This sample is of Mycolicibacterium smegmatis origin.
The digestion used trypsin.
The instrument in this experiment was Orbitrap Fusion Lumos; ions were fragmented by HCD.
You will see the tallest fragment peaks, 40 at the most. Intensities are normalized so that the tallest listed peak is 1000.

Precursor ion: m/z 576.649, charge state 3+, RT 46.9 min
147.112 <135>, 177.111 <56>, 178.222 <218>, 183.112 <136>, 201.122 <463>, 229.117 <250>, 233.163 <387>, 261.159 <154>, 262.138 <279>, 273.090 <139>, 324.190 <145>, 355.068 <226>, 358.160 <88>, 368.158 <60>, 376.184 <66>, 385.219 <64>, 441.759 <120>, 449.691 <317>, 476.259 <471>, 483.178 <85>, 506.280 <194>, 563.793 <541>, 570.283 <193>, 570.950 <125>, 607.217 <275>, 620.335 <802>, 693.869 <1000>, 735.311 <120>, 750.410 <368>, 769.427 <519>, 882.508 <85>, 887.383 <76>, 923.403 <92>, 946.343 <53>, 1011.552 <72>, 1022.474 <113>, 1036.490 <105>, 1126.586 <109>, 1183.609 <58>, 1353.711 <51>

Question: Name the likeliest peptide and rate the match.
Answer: EVIFLDELPRNPTGK
Est. probability: 99%

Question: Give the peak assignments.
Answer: {"147.112": "y(1)", "769.427": "y(7)", "385.219": "y(7)^2", "882.508": "y(8)", "441.759": "y(8)^2", "1011.552": "y(9)", "506.280": "y(9)^2", "1126.586": "y(10)", "563.793": "y(10)^2", "620.335": "y(11)^2", "693.869": "y(12)^2", "750.410": "y(13)^2", "229.117": "b(2)", "324.190": "b(3)-H2O", "201.122": "a(2)", "233.163": "internal-IF-CO", "261.159": "internal-IF", "358.160": "internal-LDE", "376.184": "internal-FLD"}

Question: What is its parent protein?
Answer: Long-chain-fatty-acid--CoA ligase FadD13 (fadD2, I7G3K8), residues 533 to 547; number of other genes with the same peptide: 1.